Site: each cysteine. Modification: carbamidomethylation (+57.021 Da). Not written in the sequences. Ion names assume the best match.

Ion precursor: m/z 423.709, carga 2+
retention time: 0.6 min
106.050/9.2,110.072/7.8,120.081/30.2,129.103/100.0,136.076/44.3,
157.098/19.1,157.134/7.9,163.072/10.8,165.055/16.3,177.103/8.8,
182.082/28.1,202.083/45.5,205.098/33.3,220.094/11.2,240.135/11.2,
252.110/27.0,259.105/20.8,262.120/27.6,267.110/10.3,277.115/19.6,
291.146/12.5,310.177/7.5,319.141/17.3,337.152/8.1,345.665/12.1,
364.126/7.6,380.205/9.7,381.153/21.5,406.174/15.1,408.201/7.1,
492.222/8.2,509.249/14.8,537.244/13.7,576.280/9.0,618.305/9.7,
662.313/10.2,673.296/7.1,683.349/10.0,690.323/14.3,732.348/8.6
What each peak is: 182.082: y1 | 310.177: y2 | 576.280: y4 | 690.323: y5 | 345.665: y5^2+ | 157.098: b2 | 408.201: b4 | 537.244: b5 | 673.296: y5-NH3 | 337.152: y5-NH3^2+ | 129.103: a2 | 380.205: a4 | 509.249: a5 | 381.153: int NHE | 110.072: H immonium | 136.076: Y immonium
Likeliest peptide: GVNHEKY
Certainty: confident, 99%
PTMs: none; Elemental formula: C37H55N11O12; Matched intensity: 45%; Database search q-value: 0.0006; Protein's organism: Homo sapiens; Measured neutral mass: 845.403 Da; Termini: one end was not made by the enzyme; Order taken from the database: G1-V2

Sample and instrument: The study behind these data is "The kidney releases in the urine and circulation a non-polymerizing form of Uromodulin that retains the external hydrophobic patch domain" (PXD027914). Species of origin: Homo sapiens. Experimental condition: method: Orbitrap Fusion Lumos, chymotrypsin digest, EThcD. The sample was digested using chymotrypsin. Tandem mass spectra were obtained by HCD.